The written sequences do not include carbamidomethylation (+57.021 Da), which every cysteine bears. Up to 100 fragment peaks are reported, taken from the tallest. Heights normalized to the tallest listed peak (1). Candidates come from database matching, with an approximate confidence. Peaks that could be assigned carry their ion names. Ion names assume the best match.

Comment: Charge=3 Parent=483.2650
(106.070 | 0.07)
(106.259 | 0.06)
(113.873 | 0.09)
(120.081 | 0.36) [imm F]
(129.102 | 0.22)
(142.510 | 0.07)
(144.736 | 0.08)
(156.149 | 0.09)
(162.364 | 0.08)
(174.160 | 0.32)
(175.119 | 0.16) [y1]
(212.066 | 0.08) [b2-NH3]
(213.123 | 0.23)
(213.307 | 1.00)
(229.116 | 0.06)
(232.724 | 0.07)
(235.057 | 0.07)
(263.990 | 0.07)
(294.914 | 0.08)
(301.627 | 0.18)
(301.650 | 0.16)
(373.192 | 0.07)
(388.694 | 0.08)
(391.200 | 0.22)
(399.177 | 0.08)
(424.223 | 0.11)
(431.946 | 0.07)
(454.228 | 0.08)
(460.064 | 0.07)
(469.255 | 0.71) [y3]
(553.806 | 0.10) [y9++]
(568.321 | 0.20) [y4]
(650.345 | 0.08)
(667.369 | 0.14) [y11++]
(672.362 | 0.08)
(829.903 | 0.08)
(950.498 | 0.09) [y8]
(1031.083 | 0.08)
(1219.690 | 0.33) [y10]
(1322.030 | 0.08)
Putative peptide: NNLRPGDLVFFR
Probability correct: 0.99
Modified residues: none; Chemical formula: C66H102N20O17; Calculated mass: 1446.7732 Da; Mass error: -0.0 ppm; Share of listed intensity explained: 34%; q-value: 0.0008; Residues the ladder does not order: P5-L8

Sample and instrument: Proteolysis was carried out with trypsin. The spectra were recorded on Q Exactive HF-X. Fragment m/z values are singly charged equivalents where a charge could be assigned, and as recorded otherwise.